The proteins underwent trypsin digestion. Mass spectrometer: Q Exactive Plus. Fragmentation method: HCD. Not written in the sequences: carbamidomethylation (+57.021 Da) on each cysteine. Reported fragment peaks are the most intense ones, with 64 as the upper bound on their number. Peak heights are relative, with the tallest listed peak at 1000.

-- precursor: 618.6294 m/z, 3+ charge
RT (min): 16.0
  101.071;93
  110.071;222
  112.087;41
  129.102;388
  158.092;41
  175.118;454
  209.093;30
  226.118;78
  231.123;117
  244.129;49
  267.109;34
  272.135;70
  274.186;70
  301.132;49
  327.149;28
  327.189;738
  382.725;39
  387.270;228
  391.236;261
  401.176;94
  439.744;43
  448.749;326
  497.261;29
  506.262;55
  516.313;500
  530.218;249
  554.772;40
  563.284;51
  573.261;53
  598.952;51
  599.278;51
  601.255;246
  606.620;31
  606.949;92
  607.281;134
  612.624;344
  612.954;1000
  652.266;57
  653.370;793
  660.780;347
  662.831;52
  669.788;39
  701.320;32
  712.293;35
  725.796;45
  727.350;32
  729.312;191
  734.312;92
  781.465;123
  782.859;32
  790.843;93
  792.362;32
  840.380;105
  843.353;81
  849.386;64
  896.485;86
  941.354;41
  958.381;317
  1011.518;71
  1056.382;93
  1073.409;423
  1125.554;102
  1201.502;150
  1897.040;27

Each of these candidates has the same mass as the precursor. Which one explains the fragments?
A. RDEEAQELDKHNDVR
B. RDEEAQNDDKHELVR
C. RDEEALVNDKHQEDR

B fits best. Per candidate, the matched b and y ions number 15 for A, 31 for B and 11 for C.

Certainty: very strong
Identified fragments: {"101.071": "Q immonium", "110.071": "H immonium", "112.087": "R-NH3 immonium", "158.092": "y1-NH3", "175.118": "y1", "244.129": "internal DK", "267.109": "internal HE", "272.135": "b2", "274.186": "y2", "301.132": "b5^2", "327.189": "y5^2", "382.725": "y6-NH3^2", "387.270": "y3", "391.236": "y6^2", "401.176": "b3", "439.744": "y7-H2O^2", "448.749": "y7^2", "497.261": "y8-H2O^2", "506.262": "y8^2", "516.313": "y4", "530.218": "b4", "554.772": "y9-NH3^2", "563.284": "y9^2", "573.261": "a5", "601.255": "b5", "612.624": "precursor-H2O^3", "612.954": "precursor-NH3^3", "653.370": "y5", "660.780": "b11-H2O^2", "662.831": "y11^2", "669.788": "b11^2", "701.320": "a6", "712.293": "b6-NH3", "725.796": "b12-NH3^2", "727.350": "y12^2", "729.312": "b6", "734.312": "b12^2", "781.465": "y6", "790.843": "b13^2", "840.380": "b14^2", "843.353": "b7", "849.386": "y14^2", "896.485": "y7", "941.354": "b8-NH3", "958.381": "b8", "1011.518": "y8", "1056.382": "b9-NH3", "1073.409": "b9", "1125.554": "y9", "1201.502": "b10"}